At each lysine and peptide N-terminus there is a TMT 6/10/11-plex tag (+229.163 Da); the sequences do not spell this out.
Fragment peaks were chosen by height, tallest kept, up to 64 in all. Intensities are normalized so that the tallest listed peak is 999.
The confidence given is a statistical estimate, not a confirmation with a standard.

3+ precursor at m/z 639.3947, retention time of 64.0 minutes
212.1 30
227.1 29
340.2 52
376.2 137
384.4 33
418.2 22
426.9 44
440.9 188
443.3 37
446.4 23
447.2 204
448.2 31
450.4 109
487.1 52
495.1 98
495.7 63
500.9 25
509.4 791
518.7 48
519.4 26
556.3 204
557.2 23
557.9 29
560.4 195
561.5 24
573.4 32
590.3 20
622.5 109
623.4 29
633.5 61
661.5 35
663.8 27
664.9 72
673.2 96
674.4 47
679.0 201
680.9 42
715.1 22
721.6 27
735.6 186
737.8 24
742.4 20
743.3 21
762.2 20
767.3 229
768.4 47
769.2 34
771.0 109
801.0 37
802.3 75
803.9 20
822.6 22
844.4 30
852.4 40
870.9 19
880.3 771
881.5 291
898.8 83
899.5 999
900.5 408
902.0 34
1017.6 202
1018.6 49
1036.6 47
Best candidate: GGVLPNIHPELLAK
Estimated confidence: 99%
Elemental formula: C83[13C]8H152N20[15N]2O22; Monoisotopic mass: 1915.1661 Da; Precursor error: -2.0 ppm; Share of listed intensity explained: 82%; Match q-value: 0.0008; Protein match: Core histone macro-H2A.1 (MACROH2A1, O75367); Species: Homo sapiens; Neutral mass: 1915.162 Da; Residues the ladder does not order: G1-V3, P5-N6
Fragment annotation: y1 at 376.2, b7²⁺ at 440.9, b3 at 443.3, y2 at 447.2, y2 iso1 at 448.2, y6²⁺ at 450.4, b8²⁺ at 509.4, y7²⁺ at 518.7, b4 at 556.3, b4 iso1 at 557.2, b9²⁺ at 557.9, y3 at 560.4, y3 iso1 at 561.5, b10²⁺ at 622.5, y4 at 673.2, y4 iso1 at 674.4, b11²⁺ at 679.0, y10²⁺ at 680.9, b12²⁺ at 735.6, b6 at 767.3, b6 iso1 at 768.4, b13²⁺ at 771.0, y5 at 802.3, b7 at 880.3, b7 iso1 at 881.5, y6 at 899.5, y6 iso1 at 900.5, b8 at 1017.6, y7 at 1036.6

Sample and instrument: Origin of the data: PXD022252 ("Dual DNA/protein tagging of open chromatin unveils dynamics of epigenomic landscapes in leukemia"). Sampled organism(s): Homo sapiens. Recorded for this sample: material: nuclear lysate; extract: streptavidin enrichment of biotin-tagged chromatin proteins. Protein cleavage by trypsin. How were the spectra acquired? On LTQ Orbitrap, using CID. The fragment scans are low resolution (about ±0.5 m/z).